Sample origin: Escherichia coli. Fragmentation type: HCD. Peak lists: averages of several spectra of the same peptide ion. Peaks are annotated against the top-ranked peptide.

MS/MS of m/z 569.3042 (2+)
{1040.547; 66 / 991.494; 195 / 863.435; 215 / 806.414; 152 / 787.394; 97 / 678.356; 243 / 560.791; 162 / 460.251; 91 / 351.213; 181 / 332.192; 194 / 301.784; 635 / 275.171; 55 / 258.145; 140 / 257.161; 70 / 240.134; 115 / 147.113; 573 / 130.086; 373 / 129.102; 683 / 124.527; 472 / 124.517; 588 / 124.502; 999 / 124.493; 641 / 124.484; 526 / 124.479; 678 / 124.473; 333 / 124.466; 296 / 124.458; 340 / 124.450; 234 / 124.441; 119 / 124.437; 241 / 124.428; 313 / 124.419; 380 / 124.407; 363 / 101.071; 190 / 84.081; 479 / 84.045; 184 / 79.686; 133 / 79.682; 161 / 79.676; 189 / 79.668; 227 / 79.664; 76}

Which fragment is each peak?
- y1, 147.113
- y2, 275.171
- y3, 332.192
- y4, 460.251
- y7, 787.394
- y9, 1040.547
- b3, 351.213
- b6, 678.356
- b7, 806.414
- b8, 863.435
- b9, 991.494
- y1-H2O, 129.102
- y1-NH3, 130.086
- y2-H2O, 257.161
- y2-NH3, 258.145
- precursor-NH3++, 560.791
- imm(E-H2O), 84.045
- imm(K-NH3), 84.081
- imm(Q), 101.071

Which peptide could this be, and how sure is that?
1) PPRPTEQGQK, 99%

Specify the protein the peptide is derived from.
HTH-type transcriptional regulator ArgP (argP, P0A8S1), residues 56 to 65.

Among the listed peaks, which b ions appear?
b3, b6, b7, b8 and b9.

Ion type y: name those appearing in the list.
y1, y2, y3, y4, y7 and y9.